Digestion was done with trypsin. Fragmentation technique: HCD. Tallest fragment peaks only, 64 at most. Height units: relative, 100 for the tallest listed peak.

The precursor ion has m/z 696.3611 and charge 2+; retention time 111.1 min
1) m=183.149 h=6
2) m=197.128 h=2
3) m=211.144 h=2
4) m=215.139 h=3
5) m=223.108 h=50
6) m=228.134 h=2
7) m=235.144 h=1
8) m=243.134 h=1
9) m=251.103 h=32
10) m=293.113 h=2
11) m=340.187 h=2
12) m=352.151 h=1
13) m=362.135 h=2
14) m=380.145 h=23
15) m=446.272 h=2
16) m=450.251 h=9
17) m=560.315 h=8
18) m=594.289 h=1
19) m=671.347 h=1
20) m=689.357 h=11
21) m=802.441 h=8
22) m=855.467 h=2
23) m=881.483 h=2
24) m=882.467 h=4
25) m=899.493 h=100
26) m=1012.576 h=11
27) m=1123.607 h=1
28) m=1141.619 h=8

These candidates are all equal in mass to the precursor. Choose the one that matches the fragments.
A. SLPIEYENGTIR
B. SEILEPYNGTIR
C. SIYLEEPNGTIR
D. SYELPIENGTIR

SYELPIENGTIR, labeled D.

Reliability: 99%
Ion assignments: 183.15 -> internal-LP-CO; 197.13 -> internal-TI-H2O; 211.14 -> internal-LP; 215.14 -> internal-TI; 223.11 -> a2; 243.13 -> internal-EL; 251.10 -> b2; 293.11 -> internal-YE; 340.19 -> internal-ELP; 352.15 -> a3; 362.14 -> b3-H2O; 380.15 -> b3; 446.27 -> y4; 450.25 -> y8²⁺; 560.32 -> y5; 671.35 -> y6-H2O; 689.36 -> y6; 802.44 -> y7; 881.48 -> y8-H2O; 882.47 -> y8-NH3; 899.49 -> y8; 1012.58 -> y9; 1123.61 -> y10-H2O; 1141.62 -> y10